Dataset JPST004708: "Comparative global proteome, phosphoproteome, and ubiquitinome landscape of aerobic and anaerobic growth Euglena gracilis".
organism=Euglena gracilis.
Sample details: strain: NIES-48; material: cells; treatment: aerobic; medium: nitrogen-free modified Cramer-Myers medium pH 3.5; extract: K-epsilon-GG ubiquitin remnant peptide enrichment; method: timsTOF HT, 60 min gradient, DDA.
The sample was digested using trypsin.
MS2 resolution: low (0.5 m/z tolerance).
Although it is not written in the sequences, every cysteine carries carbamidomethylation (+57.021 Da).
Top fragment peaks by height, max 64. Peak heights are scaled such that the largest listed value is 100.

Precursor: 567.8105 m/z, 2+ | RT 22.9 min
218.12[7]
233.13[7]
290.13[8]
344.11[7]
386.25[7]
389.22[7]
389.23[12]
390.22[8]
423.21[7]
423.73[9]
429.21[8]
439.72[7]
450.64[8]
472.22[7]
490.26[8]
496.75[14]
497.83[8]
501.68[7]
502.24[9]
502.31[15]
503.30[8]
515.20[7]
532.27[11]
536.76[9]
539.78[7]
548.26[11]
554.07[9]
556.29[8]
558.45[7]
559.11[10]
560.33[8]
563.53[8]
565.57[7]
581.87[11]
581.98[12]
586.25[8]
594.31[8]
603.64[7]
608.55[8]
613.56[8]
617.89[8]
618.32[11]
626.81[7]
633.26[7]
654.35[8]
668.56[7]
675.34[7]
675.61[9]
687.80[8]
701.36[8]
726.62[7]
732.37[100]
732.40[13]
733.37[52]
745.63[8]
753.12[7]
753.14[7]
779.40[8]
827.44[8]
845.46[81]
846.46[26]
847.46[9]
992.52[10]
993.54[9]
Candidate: AAFLDDIK[+114.0429]K
Confidence in the match: leaning
Other contenders: AAFLDDIKK[+114.0429] (doubtful)
Protein match: 6-phosphogluconate dehydrogenase, decarboxylating (gnd, B2NIV9) | Precursor neutral mass: 1133.606 Da
Peak annotations under the best match:
732.37  y5
845.46  y6
846.46  y6 isotope
502.31  y3
496.75  y7 2+
389.23  y2
532.27  y8 2+
559.11  parent-H2O 2+
992.52  y7
423.73  y6 2+
290.13  b3
490.26  a5
827.44  y6-H2O
633.26  b6